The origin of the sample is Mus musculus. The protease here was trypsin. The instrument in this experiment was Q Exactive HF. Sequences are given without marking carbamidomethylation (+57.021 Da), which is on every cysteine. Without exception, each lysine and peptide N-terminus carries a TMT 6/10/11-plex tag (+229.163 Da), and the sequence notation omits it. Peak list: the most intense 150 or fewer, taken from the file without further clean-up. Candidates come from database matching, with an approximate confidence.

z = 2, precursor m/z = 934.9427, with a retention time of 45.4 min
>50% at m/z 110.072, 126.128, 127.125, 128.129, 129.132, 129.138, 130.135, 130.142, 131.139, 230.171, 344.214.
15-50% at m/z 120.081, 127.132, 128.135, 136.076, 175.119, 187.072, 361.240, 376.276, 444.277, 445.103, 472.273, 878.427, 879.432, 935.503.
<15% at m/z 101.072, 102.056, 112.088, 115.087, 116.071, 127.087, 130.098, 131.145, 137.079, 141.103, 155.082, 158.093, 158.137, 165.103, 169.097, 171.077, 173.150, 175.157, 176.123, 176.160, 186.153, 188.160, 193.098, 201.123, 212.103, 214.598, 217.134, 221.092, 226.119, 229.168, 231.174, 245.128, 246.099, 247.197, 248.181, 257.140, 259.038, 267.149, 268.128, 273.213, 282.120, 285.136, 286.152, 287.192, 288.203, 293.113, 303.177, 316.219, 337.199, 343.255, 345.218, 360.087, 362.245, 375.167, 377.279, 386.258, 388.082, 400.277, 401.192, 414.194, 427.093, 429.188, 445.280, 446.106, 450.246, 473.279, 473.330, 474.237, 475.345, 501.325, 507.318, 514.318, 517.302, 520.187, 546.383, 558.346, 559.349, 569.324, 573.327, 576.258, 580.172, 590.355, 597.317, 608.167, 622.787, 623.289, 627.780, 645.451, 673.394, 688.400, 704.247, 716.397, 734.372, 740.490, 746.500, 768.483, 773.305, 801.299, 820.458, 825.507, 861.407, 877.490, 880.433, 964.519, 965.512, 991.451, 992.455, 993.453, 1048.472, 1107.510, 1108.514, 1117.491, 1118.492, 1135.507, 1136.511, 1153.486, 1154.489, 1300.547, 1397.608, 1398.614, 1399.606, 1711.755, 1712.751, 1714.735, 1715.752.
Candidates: {"NQPFCDGSHFFQR": "99%"}
Monoisotopic mass: 1867.8627 Da
Precursor error: +4.4 ppm
Bonds covered: 12 of 12
From protein: CDGSH iron-sulfur domain-containing protein 3, mitochondrial (Cisd3, B1AR13)
Observed mass: 1867.871 Da
Peak labels: imm Q (101.072), imm H (110.072), imm R-NH3 (112.088), imm F (120.081), reporter (126.128), reporter (127.125), reporter (127.132), reporter (128.129), reporter (128.135), reporter (129.132), reporter (129.138), reporter (130.135), reporter (130.142), reporter (131.139), reporter (131.145), y1-NH3 (158.093), y1 (175.119), y1 13C (176.123), cleaved tag (230.171), cleaved tag 13C (231.174), internal GSH (282.120), y2-NH3 (286.152), y2 (303.177), a1 (316.219), b1 (344.214), b1 13C (345.218), internal GSHF (429.188), a2 (444.277), a2 13C (445.280), y3 (450.246), b2 (472.273), b2 13C (473.279), internal PFCD (520.187), b3 (569.324), y4 (597.317), b9-H2O++ (627.780), a4 (688.400), b4 (716.397), y5 (734.372), y7-NH3 (861.407), y7 (878.427), y7 13C (879.432), y7 13C2 (880.433), b6 (991.451), b6 13C (992.455), y8 (993.453), b7 (1048.472), a8 (1107.510), a8 13C (1108.514), b8-H2O (1117.491), b8-H2O 13C (1118.492), b8 (1135.507), b8 13C (1136.511), y9 (1153.486), y9 13C (1154.489), y10 (1300.547), y11 (1397.608), y11 13C (1398.614), y11 13C2 (1399.606)